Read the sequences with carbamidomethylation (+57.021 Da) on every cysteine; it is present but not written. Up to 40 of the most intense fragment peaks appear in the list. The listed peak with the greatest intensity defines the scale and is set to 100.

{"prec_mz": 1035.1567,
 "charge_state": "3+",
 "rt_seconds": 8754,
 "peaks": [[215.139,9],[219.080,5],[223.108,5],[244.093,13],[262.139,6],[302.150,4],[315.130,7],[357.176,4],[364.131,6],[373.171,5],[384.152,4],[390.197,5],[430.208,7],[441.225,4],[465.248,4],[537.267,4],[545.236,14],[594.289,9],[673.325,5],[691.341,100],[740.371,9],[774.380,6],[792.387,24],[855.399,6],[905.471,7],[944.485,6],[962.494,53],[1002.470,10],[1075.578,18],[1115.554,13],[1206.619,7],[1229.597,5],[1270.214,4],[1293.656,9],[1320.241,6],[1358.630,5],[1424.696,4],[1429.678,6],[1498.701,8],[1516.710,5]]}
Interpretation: GVFHGIEN(+0.98)FINEASYMSMLGLTPGFQDK [99%]
Modifications: deamidation on N8
Backbone bonds with an ion: 21 of 27
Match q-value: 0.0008
Fragment matches:
- 262.139: y2+
- 390.197: y3+
- 537.267: y4+
- 594.289: y5+
- 691.341: y6+
- 792.387: y7+
- 905.471: y8+
- 962.494: y9+
- 1075.578: y10+
- 1206.619: y11+
- 1293.656: y12+
- 1424.696: y13+
- 441.225: b4+
- 740.371: b7+
- 855.399: b8+
- 1002.470: b9+
- 1115.554: b10+
- 1229.597: b11+
- 1358.630: b12+
- 1429.678: b13+
- 1516.710: b14+
- 373.171: y3-NH3+
- 673.325: y6-H2O+
- 774.380: y7-H2O+
- 944.485: y9-H2O+
- 1498.701: b14-H2O+
- 215.139: internal LT
- 219.080: internal MS
- 244.093: internal NE
- 302.150: internal PGF
- 315.130: internal NEA
- 357.176: internal INE
- 430.208: internal PGFQ
- 545.236: internal PGFQD

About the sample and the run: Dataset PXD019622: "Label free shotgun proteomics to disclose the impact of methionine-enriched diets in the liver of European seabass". The sample comes from Dicentrarchus labrax. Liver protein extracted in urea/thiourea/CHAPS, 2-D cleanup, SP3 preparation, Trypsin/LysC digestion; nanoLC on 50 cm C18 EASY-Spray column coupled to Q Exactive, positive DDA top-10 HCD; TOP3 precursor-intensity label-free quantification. Recorded for this sample: material: liver; time: 85 days of feeding. The protease used was trypsin. The measurements were made on Q Exactive.